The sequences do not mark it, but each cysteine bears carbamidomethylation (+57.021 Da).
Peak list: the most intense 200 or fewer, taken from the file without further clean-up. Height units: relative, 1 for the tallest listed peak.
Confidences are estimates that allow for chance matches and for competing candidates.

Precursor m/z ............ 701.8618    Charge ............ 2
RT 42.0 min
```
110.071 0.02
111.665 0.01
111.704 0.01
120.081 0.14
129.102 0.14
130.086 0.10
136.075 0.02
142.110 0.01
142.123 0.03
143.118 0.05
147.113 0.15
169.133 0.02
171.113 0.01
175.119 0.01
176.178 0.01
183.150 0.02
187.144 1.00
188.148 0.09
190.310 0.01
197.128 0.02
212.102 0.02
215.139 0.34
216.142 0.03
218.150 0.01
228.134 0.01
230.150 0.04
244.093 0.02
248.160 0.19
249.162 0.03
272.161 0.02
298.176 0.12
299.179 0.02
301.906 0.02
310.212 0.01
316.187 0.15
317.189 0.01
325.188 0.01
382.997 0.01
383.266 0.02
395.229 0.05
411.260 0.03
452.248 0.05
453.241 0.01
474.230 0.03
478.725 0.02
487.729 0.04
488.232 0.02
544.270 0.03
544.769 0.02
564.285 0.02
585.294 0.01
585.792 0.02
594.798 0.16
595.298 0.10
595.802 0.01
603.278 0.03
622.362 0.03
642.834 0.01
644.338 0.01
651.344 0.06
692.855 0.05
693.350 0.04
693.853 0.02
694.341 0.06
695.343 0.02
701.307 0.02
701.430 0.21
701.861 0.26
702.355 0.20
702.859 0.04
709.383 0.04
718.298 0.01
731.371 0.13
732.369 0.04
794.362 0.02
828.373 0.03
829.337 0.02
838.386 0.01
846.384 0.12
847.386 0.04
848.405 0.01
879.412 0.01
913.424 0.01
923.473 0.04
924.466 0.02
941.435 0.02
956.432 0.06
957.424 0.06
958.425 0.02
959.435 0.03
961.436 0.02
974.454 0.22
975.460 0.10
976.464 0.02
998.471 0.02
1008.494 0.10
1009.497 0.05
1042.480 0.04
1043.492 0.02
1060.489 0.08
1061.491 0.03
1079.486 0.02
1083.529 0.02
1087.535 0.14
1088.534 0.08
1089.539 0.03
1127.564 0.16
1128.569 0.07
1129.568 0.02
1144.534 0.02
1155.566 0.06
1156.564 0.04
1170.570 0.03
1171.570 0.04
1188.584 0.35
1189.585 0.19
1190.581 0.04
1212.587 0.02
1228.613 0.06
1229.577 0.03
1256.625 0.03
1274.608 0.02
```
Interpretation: TLTIQDSGIGFTK with a sodium ion in place of a proton (+21.982 Da) (unlocalised) - 90%
Assigned peaks: 147.113 is y1 +K; 248.160 is y2 +T; 395.229 is y3 +F; 452.248 is y4 +G; 622.362 is y6 +GI; 709.383 is y7 +S; 846.384 is y8 +D[Cation:Na]; 974.454 is y9 +Q; 487.729 is y9^2; 1087.535 is y10 +I; 544.270 is y10^2; 1188.584 is y11 +T; 594.798 is y11^2; 651.344 is y12^2 +L; 215.139 is b2 +TL; 316.187 is b3 +T; 694.341 is b6 +IQD[Cation:Na]; 838.386 is b8 +SG; 1008.494 is b10 +IG; 1155.566 is b11 +F; 1256.625 is b12 +T; 129.102 is y1-H2O; 130.086 is y1-NH3; 230.150 is y2-H2O; 828.373 is y8-H2O; 956.432 is y9-H2O; 957.424 is y9-NH3; 478.725 is y9-H2O^2; 1170.570 is y11-H2O; 1171.570 is y11-NH3; 585.792 is y11-H2O^2; 642.834 is y12-NH3^2; 197.128 is b2-H2O; 298.176 is b3-H2O; 411.260 is b4-H2O; 187.144 is a2; 1127.564 is a11; 1228.613 is a12; 692.855 is precursor-H2O^2; 701.861 is precursor^2; 143.118 is internal GI-CO; 171.113 is internal GI; 228.134 is internal GIG; 120.081 is imm(F); 188.148 is a2 iso1; 216.142 is b2 iso1; 249.162 is y2 iso1; 299.179 is b3-H2O iso1; 317.189 is b3 iso1; 488.232 is y9^2 iso1; 544.769 is y10^2 iso1; 595.298 is y11^2 iso1; 595.802 is y11^2 iso2; 695.343 is b6 iso1; 847.386 is y8 iso1; 958.425 is y9-NH3 iso1; 975.460 is y9 iso1; 976.464 is y9 iso2; 1009.497 is b10 iso1; 1088.534 is y10 iso1; 1089.539 is y10 iso2; 1128.569 is a11 iso1; 1129.568 is a11 iso2; 1156.564 is b11 iso1; 1189.585 is y11 iso1; 1190.581 is y11 iso2

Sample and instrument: Cleavage enzyme: trypsin. Recorded with HCD fragmentation (instrument: Q Exactive).